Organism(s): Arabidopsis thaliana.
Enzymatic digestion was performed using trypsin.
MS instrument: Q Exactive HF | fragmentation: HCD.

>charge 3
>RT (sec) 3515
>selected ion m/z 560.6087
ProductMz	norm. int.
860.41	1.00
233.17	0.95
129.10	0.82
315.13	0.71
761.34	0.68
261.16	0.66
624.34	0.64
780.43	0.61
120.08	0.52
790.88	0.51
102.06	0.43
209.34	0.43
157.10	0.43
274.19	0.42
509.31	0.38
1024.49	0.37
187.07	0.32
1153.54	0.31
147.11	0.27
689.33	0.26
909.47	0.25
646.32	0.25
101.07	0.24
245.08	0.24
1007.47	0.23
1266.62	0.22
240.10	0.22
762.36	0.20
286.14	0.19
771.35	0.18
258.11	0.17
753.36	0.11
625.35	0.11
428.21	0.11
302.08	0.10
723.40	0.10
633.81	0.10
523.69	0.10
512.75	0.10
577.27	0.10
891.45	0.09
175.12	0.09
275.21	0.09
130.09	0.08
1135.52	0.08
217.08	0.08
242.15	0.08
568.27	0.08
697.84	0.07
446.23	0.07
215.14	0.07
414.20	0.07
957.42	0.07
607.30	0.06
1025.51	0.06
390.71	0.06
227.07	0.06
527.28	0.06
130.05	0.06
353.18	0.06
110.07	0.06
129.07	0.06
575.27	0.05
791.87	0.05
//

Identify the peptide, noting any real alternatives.
1) VGEQLEDEGVDSFKK [0.99]

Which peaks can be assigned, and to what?
* 101.07 = imm(Q)
* 102.06 = imm(E)
* 120.08 = imm(F)
* 129.10 = a2+
* 130.09 = y1-NH3+
* 147.11 = y1+
* 157.10 = b2+
* 187.07 = int(GE)
* 217.08 = int(ED-CO)
* 227.07 = int(ED-H2O)
* 240.10 = int(EQ-H2O)
* 242.15 = int(QL)
* 245.08 = int(ED)
* 258.11 = int(EQ)
* 275.21 = y2+
* 286.14 = b3+
* 315.13 = int(GEQ)
* 390.71 = y7++
* 414.20 = b4+
* 428.21 = int(GEQL)
* 446.23 = y8-H2O++
* 509.31 = y4+
* 512.75 = y9++
* 527.28 = b5+
* 568.27 = y10-H2O++
* 577.27 = y10++
* 624.34 = y5+
* 633.81 = y11++
* 689.33 = y12-NH3++
* 697.84 = y12++
* 723.40 = y6+
* 762.36 = y13++
* 771.35 = b7+
* 780.43 = y7+
* 790.88 = y14++
* 891.45 = y8-H2O+
* 909.47 = y8+
* 957.42 = b9+
* 1007.47 = y9-NH3+
* 1024.49 = y9+
* 1135.52 = y10-H2O+
* 1153.54 = y10+
* 1266.62 = y11+

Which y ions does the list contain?
y1, y2, y4, y5, y6, y7, y8, y9, y10, y11, y12, y13 and y14.